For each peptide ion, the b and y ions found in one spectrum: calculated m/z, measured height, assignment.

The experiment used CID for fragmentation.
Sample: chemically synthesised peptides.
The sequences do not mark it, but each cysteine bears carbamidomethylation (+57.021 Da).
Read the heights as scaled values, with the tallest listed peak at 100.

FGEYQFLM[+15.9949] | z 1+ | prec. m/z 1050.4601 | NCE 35
334.1397 (9) b3
426.2057 (9) y3
497.2031 (10) b4
554.2643 (11) y4
625.2617 (24) b5
717.3276 (10) y5
772.3301 (40) b6
846.3702 (1) y6
885.4141 (100) b7
903.3917 (2) y7

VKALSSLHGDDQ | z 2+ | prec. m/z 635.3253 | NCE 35
228.1707 (14) b2
262.1034 (3) y2
299.2078 (4) b3
350.2236 (1) b7²⁺
377.1303 (2) y3
386.1670 (1) y7²⁺
412.2918 (7) b4
418.7531 (2) b8²⁺
434.1518 (8) y4
447.2638 (2) b9²⁺
486.2251 (2) y9²⁺
499.3239 (11) b5
504.7773 (11) b10²⁺
521.7437 (5) y10²⁺
562.2908 (100) b11²⁺
571.2107 (47) y5
585.7911 (25) y11²⁺
586.3559 (28) b6
684.2947 (8) y6
699.4399 (14) b7
771.3268 (21) y7
836.4988 (34) b8
858.3588 (39) y8
893.5203 (3) b9
971.4429 (18) y9
1008.5472 (14) b10
1042.4800 (74) y10
1123.5742 (19) b11

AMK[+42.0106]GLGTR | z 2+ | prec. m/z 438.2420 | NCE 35
175.1190 (18) y1
203.0849 (16) b2
276.1666 (5) y2
333.1881 (36) y3
337.2032 (76) y6²⁺
373.1904 (67) b3
402.7234 (20) y7²⁺
430.2119 (7) b4
446.2722 (8) y4
503.2936 (100) y5
543.2960 (19) b5
600.3174 (3) b6
673.3992 (75) y6
701.3651 (2) b7

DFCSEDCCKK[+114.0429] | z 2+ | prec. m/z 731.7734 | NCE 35
261.1557 (15) y1
263.1026 (11) b2
389.2507 (12) y2
423.1333 (31) b3
510.1653 (3) b4
549.2814 (14) y3
600.7258 (61) y8²⁺
601.6992 (9) b9²⁺
639.2079 (5) b5
674.2599 (100) y9²⁺
709.3120 (64) y4
754.2349 (8) b6
824.3389 (43) y5
914.2655 (4) b7
953.3815 (31) y6
1040.4136 (56) y7
1074.2961 (11) b8
1200.4442 (6) y8
1202.3911 (12) b9

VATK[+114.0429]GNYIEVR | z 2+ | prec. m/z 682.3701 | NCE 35
272.1605 (2) b3
274.1874 (17) y2
403.2299 (20) y3
425.7245 (2) y7²⁺
514.2984 (15) b4
516.3140 (13) y4
546.7935 (16) y8²⁺
571.3198 (4) b5
595.3142 (1) b10²⁺
597.3173 (100) y9²⁺
632.8359 (18) y10²⁺
793.4203 (9) y6
848.4261 (7) b7
850.4418 (52) y7
961.5101 (11) b8
1090.5527 (12) b9
1092.5796 (3) y8
1189.6212 (8) b10
1193.6273 (4) y9

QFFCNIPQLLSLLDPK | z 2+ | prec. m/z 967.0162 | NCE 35
359.1925 (4) y3
423.2027 (3) b3
472.2766 (2) y4
513.8134 (1) y9²⁺
583.2333 (2) b4
585.3607 (3) y5
672.3926 (14) y6
675.9032 (2) y12²⁺
697.2762 (7) b5
755.9185 (2) y13²⁺
785.4767 (5) y7
810.3604 (10) b6
829.4528 (6) y14²⁺
898.5608 (3) y8
902.9869 (16) y15²⁺
907.4131 (1) b7
1035.4717 (1) b8
1123.6721 (100) y10
1148.5558 (3) b9
1236.7562 (6) y11
1261.6398 (5) b10
1350.7991 (3) y12
1461.7559 (2) b12
1510.8298 (4) y13
1574.8400 (5) b13
1657.8982 (3) y14
1689.8669 (20) b14

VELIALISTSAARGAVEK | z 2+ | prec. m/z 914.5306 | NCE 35
276.1554 (2) y2
342.2024 (11) b3
375.2238 (5) y3
446.2609 (1) y4
455.2864 (5) b4
503.2824 (7) y5
526.3235 (17) b5
595.3304 (9) y12²⁺
639.4076 (31) b6
651.8724 (4) y13²⁺
659.3835 (10) y6
663.3930 (1) b13²⁺
687.3910 (9) y14²⁺
691.9037 (2) b14²⁺
727.4223 (5) b15²⁺
730.4206 (14) y7
743.9330 (15) y15²⁺
752.4916 (10) b7
776.9565 (1) b16²⁺
800.4750 (24) y16²⁺
801.4577 (22) y8
839.5237 (8) b8
841.4778 (2) b17²⁺
864.9963 (2) y17²⁺
888.4897 (21) y9
940.5714 (1) b9
989.5374 (27) y10
1027.6034 (1) b10
1076.5695 (100) y11
1098.6405 (2) b11
1169.6776 (1) b12
1189.6536 (49) y12
1302.7375 (27) y13
1325.7787 (12) b13
1373.7747 (27) y14
1382.8002 (3) b14
1453.8373 (13) b15
1486.8588 (4) y15
1552.9058 (18) b16
1681.9484 (13) b17

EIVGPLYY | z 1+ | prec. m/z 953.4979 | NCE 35
345.1445 (7) y2
496.2766 (2) b5
555.2813 (29) y4
609.3607 (16) b6
612.3028 (54) y5
711.3712 (63) y6
772.4240 (100) b7

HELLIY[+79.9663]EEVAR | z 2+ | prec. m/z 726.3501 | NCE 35
246.1561 (5) y2
267.1088 (34) b2
303.6841 (4) b5²⁺
345.2245 (12) y3
380.1928 (29) b3
423.6733 (1) y6²⁺
425.1989 (2) b6²⁺
474.2671 (18) y4
480.2153 (5) y7²⁺
489.7202 (3) b7²⁺
493.2769 (30) b4
536.7574 (6) y8²⁺
554.2416 (3) b8²⁺
593.2994 (4) y9²⁺
603.3097 (16) y5
606.3610 (32) b5
639.2943 (2) b10²⁺
657.8207 (5) y10²⁺
846.3394 (68) y6
849.3906 (8) b6
959.4234 (80) y7
978.4332 (8) b7
1072.5074 (95) y8
1107.4758 (9) b8
1185.5916 (100) y9
1206.5442 (8) b9
1277.5813 (15) b10
1314.6342 (12) y10

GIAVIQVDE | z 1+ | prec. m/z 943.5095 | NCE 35
341.2183 (9) b4
362.1558 (1) y3
454.3024 (13) b5
490.2144 (12) y4
582.3610 (24) b6
603.2985 (12) y5
681.4294 (83) b7
702.3668 (6) y6
773.4039 (15) y7
796.4564 (100) b8
886.4880 (1) y8

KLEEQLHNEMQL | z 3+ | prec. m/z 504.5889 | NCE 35
242.1863 (1) b2
260.1605 (2) y2
439.7402 (2) b7²⁺
561.2829 (7) b9²⁺
626.8032 (43) b10²⁺
635.7902 (7) y10²⁺
690.8325 (100) b11²⁺
692.3323 (19) y11²⁺